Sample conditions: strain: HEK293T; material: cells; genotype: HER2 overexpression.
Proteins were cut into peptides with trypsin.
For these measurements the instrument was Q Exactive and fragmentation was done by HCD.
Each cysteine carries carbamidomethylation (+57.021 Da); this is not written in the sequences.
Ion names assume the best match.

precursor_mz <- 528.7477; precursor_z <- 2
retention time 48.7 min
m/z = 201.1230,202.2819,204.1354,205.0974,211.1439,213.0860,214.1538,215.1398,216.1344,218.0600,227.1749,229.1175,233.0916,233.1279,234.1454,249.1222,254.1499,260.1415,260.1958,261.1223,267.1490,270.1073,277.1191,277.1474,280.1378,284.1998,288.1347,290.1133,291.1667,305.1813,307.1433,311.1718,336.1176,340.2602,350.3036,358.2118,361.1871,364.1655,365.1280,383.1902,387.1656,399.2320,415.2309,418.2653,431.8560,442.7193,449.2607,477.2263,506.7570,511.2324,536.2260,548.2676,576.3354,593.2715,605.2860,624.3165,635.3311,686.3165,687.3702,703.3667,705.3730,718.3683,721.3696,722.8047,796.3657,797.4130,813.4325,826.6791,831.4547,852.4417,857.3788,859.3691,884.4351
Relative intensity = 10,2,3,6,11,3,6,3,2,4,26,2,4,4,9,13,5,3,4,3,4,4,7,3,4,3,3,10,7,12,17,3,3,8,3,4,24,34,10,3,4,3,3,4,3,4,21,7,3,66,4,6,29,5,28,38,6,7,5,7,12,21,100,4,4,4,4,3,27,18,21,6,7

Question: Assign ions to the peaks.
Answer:
ion	m/z
y2 +CK	307.14
y3 +G	364.17
y4 +F	511.23
y5 +L	624.32
y6 +P	721.37
y6++	361.19
y7 +Y	884.44
y7++	442.72
b3 +GDY	336.12
y2-NH3	290.11
internal PLF	358.21
internal FGC	365.13
internal PLFG	415.23

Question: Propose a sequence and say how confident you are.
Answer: {"GDYPLFGCK": 0.99}